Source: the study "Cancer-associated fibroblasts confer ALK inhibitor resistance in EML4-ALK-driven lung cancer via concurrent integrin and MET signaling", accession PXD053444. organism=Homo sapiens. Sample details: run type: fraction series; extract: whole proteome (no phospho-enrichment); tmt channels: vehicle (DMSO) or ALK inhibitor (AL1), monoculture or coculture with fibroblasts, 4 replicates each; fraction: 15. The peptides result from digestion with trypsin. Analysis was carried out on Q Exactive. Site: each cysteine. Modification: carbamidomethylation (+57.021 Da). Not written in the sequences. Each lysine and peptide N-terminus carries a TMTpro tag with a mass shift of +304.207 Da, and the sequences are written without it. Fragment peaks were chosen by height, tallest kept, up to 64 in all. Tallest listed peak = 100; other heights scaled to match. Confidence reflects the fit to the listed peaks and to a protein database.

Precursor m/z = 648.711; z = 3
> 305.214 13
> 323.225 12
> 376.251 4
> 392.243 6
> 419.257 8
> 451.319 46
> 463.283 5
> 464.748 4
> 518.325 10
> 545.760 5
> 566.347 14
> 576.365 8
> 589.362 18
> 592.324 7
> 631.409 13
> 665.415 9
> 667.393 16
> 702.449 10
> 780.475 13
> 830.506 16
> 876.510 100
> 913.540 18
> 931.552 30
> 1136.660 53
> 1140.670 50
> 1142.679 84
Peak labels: 305.214 = cleaved tag | 451.319 = y1+ | 566.347 = y2+ | 589.362 = b3+ | 665.415 = y3+ | 702.449 = b4+ | 830.506 = b5+ | 876.510 = y5+ | 913.540 = b6-H2O+ | 931.552 = b6+
Interpretation: GVQLQTHPNVDK
Estimated confidence: firm
Mods: only the fixed ones
Elemental formula: C73[13C]14H144N20[15N]4O25
Calculated monoisotopic mass: 1943.1086 Da
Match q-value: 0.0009
Measured neutral mass: 1943.111 Da